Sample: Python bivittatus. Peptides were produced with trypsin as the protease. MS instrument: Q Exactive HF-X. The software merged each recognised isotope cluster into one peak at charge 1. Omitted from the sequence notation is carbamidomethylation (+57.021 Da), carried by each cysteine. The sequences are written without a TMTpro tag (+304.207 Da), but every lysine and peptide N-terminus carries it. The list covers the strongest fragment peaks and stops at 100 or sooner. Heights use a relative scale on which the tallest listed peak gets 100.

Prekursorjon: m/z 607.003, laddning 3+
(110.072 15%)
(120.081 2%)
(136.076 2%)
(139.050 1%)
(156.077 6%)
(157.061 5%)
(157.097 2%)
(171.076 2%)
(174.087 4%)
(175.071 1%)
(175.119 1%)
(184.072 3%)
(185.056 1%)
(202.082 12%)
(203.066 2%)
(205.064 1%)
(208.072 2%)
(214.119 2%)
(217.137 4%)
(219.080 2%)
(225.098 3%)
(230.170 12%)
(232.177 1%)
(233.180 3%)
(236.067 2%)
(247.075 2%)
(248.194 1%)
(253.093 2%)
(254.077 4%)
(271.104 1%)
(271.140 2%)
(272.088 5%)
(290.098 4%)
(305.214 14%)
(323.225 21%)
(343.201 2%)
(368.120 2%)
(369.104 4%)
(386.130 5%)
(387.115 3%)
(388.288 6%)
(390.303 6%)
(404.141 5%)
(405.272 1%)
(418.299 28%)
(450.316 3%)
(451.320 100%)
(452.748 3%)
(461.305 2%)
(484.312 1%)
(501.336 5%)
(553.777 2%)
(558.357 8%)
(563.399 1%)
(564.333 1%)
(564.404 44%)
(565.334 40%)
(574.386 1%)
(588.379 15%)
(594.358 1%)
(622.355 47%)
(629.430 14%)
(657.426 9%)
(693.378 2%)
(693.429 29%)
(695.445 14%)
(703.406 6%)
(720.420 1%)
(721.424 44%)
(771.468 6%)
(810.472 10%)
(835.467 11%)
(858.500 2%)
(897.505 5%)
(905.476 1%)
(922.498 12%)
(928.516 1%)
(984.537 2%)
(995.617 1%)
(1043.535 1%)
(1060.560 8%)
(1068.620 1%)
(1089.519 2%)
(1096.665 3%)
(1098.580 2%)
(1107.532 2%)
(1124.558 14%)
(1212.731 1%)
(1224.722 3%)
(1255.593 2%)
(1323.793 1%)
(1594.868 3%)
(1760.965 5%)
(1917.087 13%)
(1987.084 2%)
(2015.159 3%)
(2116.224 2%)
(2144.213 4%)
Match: LM[+15.9949]GVNSSDMLK (confident)
PTMs: oxidation on M2 | Elemental formula: C65[13C]14H137N15[15N]4O24S2 | Termini: one end was not made by the enzyme | Order taken from the database: none
Annotation: internal SS-18 = 157.061, internal GV = 157.097, internal NS-28 = 174.087, internal SS = 175.071, internal NS-18 = 184.072, internal SD-18 = 185.056, internal NS = 202.082, internal SD = 203.066, internal M[+15.9949]G = 205.064, internal VN = 214.119, internal DM-28 = 219.080, internal DM = 247.075, internal GVN = 271.140, internal SSD-18 = 272.088, internal SSD = 290.098, intact tag = 305.214, a1 = 390.303, internal NSSD = 404.141, b1 = 418.299, y1 = 451.320, b2-64 = 501.336, b3-64 = 558.357, y2 = 564.404, b2 = 565.334, a3 = 594.358, b3 = 622.355, b4-64 = 657.426, a4 = 693.429, y3 = 695.445, b4 = 721.424, b5-64 = 771.468, y4 = 810.472, b5 = 835.467, b6-64 = 858.500, y5 = 897.505, b6-17 = 905.476, b6 = 922.498, y6 = 984.537, b8-64 = 1060.560, y7 = 1098.580, b8-17 = 1107.532, b8 = 1124.558, b9 = 1255.593